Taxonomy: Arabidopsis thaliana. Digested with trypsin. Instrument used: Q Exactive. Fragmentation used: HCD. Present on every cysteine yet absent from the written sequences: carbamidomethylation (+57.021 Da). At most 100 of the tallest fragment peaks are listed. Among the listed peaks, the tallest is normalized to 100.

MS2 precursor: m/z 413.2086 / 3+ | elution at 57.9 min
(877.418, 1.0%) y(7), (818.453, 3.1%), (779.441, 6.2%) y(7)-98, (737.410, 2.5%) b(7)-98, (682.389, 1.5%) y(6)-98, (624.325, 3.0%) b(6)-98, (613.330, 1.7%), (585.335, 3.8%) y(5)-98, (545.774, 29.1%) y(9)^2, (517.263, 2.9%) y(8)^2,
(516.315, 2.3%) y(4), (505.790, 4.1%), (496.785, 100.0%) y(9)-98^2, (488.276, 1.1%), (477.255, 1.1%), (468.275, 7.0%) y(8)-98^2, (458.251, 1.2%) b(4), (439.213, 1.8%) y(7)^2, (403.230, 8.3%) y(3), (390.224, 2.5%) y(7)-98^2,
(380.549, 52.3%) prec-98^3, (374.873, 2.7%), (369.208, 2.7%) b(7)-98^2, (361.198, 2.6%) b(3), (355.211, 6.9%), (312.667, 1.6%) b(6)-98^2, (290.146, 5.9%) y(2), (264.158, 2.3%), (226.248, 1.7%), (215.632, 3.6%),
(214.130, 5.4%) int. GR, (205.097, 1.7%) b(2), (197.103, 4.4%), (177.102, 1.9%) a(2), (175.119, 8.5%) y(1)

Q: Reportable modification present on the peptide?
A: Yes, record phosphorylation on S6.

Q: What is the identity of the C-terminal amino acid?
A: Arginine (R)

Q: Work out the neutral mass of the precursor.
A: The m/z less the proton mass (1.00728), all multiplied by 3, is 1236.604 Da.

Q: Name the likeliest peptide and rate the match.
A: FGRPPS(+79.97)LIDR [high, 99%]

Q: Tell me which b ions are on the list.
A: b2, b3 and b4.

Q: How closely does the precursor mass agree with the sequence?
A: Against the calculated m/z of 413.2078, the error is +1.9 ppm.

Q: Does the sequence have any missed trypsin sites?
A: The peptide contains none.